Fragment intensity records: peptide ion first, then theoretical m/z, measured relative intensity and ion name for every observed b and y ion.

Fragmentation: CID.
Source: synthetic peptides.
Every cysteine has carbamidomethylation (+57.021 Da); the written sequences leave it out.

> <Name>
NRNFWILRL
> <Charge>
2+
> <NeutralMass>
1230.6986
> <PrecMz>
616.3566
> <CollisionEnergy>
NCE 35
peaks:
271.151/10 <b2>
288.203/6 <y2>
385.194/13 <b3>
416.217/3 <b6^2>
424.263/6 <y6^2>
514.371/16 <y4>
532.263/3 <b4>
550.809/100 <b8^2>
700.450/10 <y5>
718.342/10 <b5>
831.426/23 <b6>
847.519/13 <y6>
944.510/23 <b7>
961.562/16 <y7>
1100.611/3 <b8>

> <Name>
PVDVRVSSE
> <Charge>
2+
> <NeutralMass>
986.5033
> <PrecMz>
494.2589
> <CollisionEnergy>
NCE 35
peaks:
148.060/2 <y1>
197.128/14 <b2>
235.092/6 <y2>
284.166/3 <b5^2>
312.155/10 <b3>
322.124/2 <y3>
333.700/1 <b6^2>
338.685/2 <y6^2>
377.216/6 <b7^2>
396.198/3 <y7^2>
411.224/8 <b4>
421.193/9 <y4>
445.733/8 <y8^2>
567.325/7 <b5>
577.294/10 <y5>
666.393/9 <b6>
676.362/23 <y6>
753.425/12 <b7>
791.389/100 <y7>
840.457/10 <b8>
890.458/16 <y8>

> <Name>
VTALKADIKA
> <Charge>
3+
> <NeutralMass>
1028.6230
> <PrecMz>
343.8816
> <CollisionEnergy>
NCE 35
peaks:
201.123/17 <b2>
259.153/1 <y5^2>
272.160/1 <b3>
323.200/2 <y6^2>
331.234/7 <y3>
379.742/3 <y7^2>
415.261/100 <y8^2>
465.785/56 <y9^2>
470.795/18 <b9^2>

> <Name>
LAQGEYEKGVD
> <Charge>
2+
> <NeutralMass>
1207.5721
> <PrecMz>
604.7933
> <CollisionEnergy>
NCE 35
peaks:
185.128/2 <b2>
233.113/2 <y2>
290.135/1 <y3>
313.187/7 <b3>
370.208/3 <b4>
418.230/12 <y4>
460.230/4 <b8^2>
488.740/14 <b9^2>
499.251/12 <b5>
512.733/57 <y9^2>
538.275/100 <b10^2>
547.272/19 <y5>
548.251/13 <y10^2>
662.314/5 <b6>
710.336/25 <y6>
791.357/7 <b7>
839.378/8 <y7>
896.400/45 <y8>
919.452/7 <b8>
976.473/28 <b9>
1024.458/7 <y9>
1075.542/9 <b10>
1095.495/2 <y10>

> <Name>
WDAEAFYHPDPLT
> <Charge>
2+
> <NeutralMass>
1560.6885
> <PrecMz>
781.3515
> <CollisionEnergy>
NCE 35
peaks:
302.114/15 <b2>
330.202/15 <y3>
373.151/14 <b3>
421.706/2 <y7^2>
445.229/7 <y4>
495.240/2 <y8^2>
502.193/17 <b4>
510.714/4 <b8^2>
530.759/1 <y9^2>
542.282/20 <y5>
559.241/1 <b9^2>
573.230/18 <b5>
595.280/7 <y10^2>
616.754/15 <b10^2>
630.798/10 <y11^2>
665.280/14 <b11^2>
679.341/66 <y6>
688.312/10 <y12^2>
720.299/24 <b6>
721.822/100 <b12^2>
842.404/51 <y7>
883.362/17 <b7>
989.473/61 <y8>
1020.421/26 <b8>
1060.510/55 <y9>
1117.474/3 <b9>
1189.552/15 <y10>
1232.501/52 <b10>
1260.589/27 <y11>
1329.553/3 <b11>
1375.616/5 <y12>
1442.638/3 <b12>

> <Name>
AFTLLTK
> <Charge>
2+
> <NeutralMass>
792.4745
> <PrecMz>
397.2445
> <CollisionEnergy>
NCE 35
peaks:
219.113/33 <b2>
248.160/3 <y2>
320.160/6 <b3>
361.245/6 <y3>
474.329/6 <y4>
575.376/100 <y5>

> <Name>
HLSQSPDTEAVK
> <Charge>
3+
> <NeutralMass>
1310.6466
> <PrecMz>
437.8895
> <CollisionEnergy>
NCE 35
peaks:
147.113/5 <y1>
251.150/2 <b2>
277.140/22 <b5^2>
317.218/5 <y3>
331.671/7 <y6^2>
338.182/5 <b3>
380.198/100 <y7^2>
423.714/10 <y8^2>
466.241/17 <b4>
547.309/5 <y5>
553.273/41 <b5>
583.278/10 <b11^2>
662.336/7 <y6>
759.388/37 <y7>

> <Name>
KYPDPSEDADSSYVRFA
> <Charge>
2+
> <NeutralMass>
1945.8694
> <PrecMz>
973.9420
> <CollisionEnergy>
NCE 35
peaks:
292.166/3 <b2>
393.224/5 <y3>
492.293/3 <y4>
504.245/40 <b4>
655.356/4 <y5>
722.323/45 <y13^2>
742.388/4 <y6>
779.836/2 <y14^2>
817.373/3 <b7>
828.363/81 <y15^2>
829.420/59 <y7>
855.884/7 <b15^2>
909.894/78 <y16^2>
929.418/9 <b16^2>
932.400/11 <b8>
944.447/7 <y8>
1015.484/21 <y9>
1118.464/20 <b10>
1130.511/11 <y10>
1259.554/3 <y11>
1346.586/3 <y12>
1443.639/100 <y13>
1558.666/3 <y14>
1655.718/18 <y15>

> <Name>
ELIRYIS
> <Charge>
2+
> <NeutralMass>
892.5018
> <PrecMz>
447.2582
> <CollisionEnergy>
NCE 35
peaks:
219.134/6 <y2>
243.134/12 <b2>
338.195/12 <b5^2>
382.197/12 <y3>
394.737/100 <b6^2>
538.298/21 <y4>
651.382/27 <y5>
675.382/9 <b5>
788.466/30 <b6>

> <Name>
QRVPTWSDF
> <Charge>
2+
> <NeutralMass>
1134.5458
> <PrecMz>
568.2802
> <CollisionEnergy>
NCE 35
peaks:
166.086/12 <y1>
281.113/28 <y2>
285.167/20 <b2>
368.145/30 <y3>
384.235/52 <b3>
384.711/14 <b6^2>
428.227/8 <b7^2>
481.288/6 <b4>
485.741/100 <b8^2>
554.225/31 <y4>
582.336/26 <b5>
655.272/4 <y5>
752.325/70 <y6>
768.415/61 <b6>
851.393/21 <y7>
855.447/35 <b7>
970.474/20 <b8>

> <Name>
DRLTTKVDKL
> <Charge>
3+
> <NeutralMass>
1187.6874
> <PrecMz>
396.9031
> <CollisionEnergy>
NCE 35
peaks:
130.602/2 <y2^2>
132.102/9 <y1>
237.650/6 <y4^2>
243.637/5 <b4^2>
260.197/11 <y2>
272.135/8 <b2>
301.697/8 <y5^2>
352.221/22 <y6^2>
358.208/65 <b6^2>
375.224/22 <y3>
385.219/100 <b3>
407.743/9 <b7^2>
459.287/3 <y8^2>
465.256/28 <b8^2>
474.292/50 <y4>
486.267/14 <b4>
529.304/81 <b9^2>
537.338/2 <y9^2>
587.315/29 <b5>
602.387/7 <y5>
703.435/2 <y6>
715.410/8 <b6>
814.478/5 <b7>
929.505/7 <b8>

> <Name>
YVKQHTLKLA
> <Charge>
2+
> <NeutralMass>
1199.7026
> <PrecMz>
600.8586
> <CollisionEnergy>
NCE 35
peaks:
203.139/2 <y2>
263.139/3 <b2>
328.679/3 <b5^2>
331.234/6 <y3>
379.203/3 <b6^2>
391.234/2 <b3>
435.745/8 <b7^2>
444.318/4 <y4>
469.793/16 <y8^2>
499.793/33 <b8^2>
519.293/15 <b4>
545.366/4 <y5>
556.335/100 <b9^2>
656.352/4 <b5>
682.425/6 <y6>
757.399/6 <b6>
810.483/9 <y7>
870.483/11 <b7>
938.578/6 <y8>
998.578/6 <b8>

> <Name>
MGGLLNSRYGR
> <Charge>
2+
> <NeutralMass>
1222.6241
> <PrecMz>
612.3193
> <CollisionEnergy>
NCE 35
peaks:
175.119/13 <y1>
189.069/17 <b2>
232.140/13 <y2>
246.091/100 <b3>
359.175/39 <b4>
376.694/22 <y6^2>
395.204/74 <y3>
433.236/26 <y7^2>
472.259/22 <b5>
489.778/22 <y8^2>
518.288/70 <y9^2>
525.263/13 <b10^2>
546.799/57 <y10^2>
551.305/9 <y4>
586.302/26 <b6>
638.337/30 <y5>
752.380/39 <y6>
829.435/61 <b8>
865.464/26 <y7>
992.498/13 <b9>
1049.520/83 <b10>

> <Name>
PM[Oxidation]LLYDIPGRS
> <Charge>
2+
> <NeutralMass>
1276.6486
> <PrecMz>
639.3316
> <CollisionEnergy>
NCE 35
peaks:
245.095/26 <b2>
262.151/2 <y2>
319.172/3 <y3>
358.180/32 <b3>
416.225/100 <y4>
460.745/3 <y8^2>
471.264/29 <b4>
517.287/5 <y9^2>
529.309/95 <y5>
586.810/46 <b10^2>
590.805/6 <y10^2>
644.336/9 <y6>
749.354/51 <b6>
807.400/95 <y7>
862.438/27 <b7>
920.484/42 <y8>
959.491/2 <b8>
1016.512/2 <b9>
1033.568/56 <y9>
1180.603/3 <y10>